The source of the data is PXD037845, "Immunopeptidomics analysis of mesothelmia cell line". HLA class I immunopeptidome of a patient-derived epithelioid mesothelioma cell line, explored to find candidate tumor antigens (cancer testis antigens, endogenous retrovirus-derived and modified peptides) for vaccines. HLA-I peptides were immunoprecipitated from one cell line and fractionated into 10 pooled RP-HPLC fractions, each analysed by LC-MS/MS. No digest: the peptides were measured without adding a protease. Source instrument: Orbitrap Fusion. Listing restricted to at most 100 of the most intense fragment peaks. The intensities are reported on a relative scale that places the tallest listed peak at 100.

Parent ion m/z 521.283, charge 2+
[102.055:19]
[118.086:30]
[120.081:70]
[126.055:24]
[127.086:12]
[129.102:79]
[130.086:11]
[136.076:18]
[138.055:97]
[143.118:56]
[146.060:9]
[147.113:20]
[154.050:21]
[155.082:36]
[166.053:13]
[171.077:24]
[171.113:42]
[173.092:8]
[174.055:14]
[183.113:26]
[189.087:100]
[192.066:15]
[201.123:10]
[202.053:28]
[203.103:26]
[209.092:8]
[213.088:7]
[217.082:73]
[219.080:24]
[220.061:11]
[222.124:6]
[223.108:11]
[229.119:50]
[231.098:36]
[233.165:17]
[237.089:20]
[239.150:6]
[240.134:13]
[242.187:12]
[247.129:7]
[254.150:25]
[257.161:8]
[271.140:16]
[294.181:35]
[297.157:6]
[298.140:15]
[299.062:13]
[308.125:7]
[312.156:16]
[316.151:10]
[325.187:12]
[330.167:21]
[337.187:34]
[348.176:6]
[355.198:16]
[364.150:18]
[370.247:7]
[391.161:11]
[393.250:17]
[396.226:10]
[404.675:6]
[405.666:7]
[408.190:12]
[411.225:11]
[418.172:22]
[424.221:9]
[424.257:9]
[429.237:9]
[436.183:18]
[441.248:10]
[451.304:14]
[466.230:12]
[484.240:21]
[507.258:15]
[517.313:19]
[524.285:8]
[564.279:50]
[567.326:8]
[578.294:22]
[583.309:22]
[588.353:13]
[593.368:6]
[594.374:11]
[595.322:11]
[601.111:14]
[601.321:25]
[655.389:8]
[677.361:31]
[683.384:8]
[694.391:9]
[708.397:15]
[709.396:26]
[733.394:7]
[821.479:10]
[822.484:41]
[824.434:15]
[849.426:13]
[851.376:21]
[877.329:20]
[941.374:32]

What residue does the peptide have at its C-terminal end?
V (valine).

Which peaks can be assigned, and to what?
102.055 is imm. E | 118.086 is y1 | 143.118 is a2 | 171.113 is b2 | 229.119 is y2-H2O | 242.187 is a3 | 247.129 is y2 | 330.167 is y3-H2O | 348.176 is y3 | 424.221 is b5-NH3 | 429.237 is y4-H2O | 441.248 is b5 | 567.326 is a7 | 578.294 is b7-NH3 | 583.309 is y6-H2O | 595.322 is b7 | 601.321 is y6 | 677.361 is b8-NH3 | 694.391 is b8

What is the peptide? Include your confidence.
AVVGNPGVTEV [99%]
Apparently also in the isolation window: AM[Oxidation]LDTVVFK/2 at m/z 520.28, with 147.113 is y1 | 219.080 is b2 | 294.181 is y2 | 393.250 is y3 | 593.368 is y5 | 708.397 is y6 | 821.479 is y7